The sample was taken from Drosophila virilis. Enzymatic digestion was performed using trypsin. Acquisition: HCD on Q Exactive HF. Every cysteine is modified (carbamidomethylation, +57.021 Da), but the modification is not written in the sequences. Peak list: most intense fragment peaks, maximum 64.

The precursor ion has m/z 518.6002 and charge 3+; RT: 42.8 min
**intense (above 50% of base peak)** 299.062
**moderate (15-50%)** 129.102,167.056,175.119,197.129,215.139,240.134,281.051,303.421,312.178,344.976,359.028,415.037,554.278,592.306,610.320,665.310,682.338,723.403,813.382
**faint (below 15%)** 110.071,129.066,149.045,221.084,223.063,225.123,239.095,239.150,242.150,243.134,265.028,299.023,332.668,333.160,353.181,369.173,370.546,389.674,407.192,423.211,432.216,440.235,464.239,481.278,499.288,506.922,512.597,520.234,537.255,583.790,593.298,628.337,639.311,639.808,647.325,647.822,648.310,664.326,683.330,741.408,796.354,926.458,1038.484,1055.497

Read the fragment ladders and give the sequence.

The 3+ precursor ion, m/z 518.6002, has neutral mass 1552.779 Da.

From a start of water plus a proton (19.018), the y ions read from the C-terminal end:
y1 175.119: +156.101 = R
y2 312.178: +137.059 = H
y3 440.235: +128.057 = Q
y4 554.278: +114.043 = N
y5 682.338: +128.060 = Q
y6 813.382: +131.044 = M
y7 926.458: +113.076 = L/I
y8 1055.497: +129.039 = E
From: last y ion; to: whole peptide (MH+); difference: 498.29 = unidentified residues

With a proton (1.007) as the starting point, the b ladder from the N-terminus reads:
b2 243.134: +242.127 = a gap (could be E + L/I, or K + N, in either order)
b4 499.288: +256.154 = a gap (could be K + Q, in either order)
b5 628.337: +129.049 = E
b6 741.408: +113.071 = L/I

Result: <242.127><256.154>ELMQNQHR, incomplete where a mass is shown. Any L could be I.

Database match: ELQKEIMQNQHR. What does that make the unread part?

242.127 Da is EL, whose residues add up to 242.127.
256.154 Da is QK, whose residues add up to 256.154.
Total: 1552.778 Da calculated, 1552.779 Da from the precursor.

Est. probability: 0.99
Identified fragments: 175.119: y1 | 312.178: y2 | 440.235: y3 | 554.278: y4 | 682.338: y5 | 813.382: y6 | 407.192: y6²⁺ | 926.458: y7 | 1055.497: y8 | 592.306: y9²⁺ | 243.134: b2 | 499.288: b4 | 628.337: b5 | 741.408: b6 | 423.211: y3-NH3 | 537.255: y4-NH3 | 665.310: y5-NH3 | 333.160: y5-NH3²⁺ | 796.354: y6-NH3 | 1038.484: y8-NH3 | 583.790: y9-NH3²⁺ | 647.325: y10-H2O²⁺ | 647.822: y10-NH3²⁺ | 225.123: b2-H2O | 353.181: b3-H2O | 481.278: b4-H2O | 610.320: b5-H2O | 723.403: b6-H2O | 215.139: a2 | 512.597: precursor-H2O³⁺ | 242.150: int(LQ) | 110.071: H immonium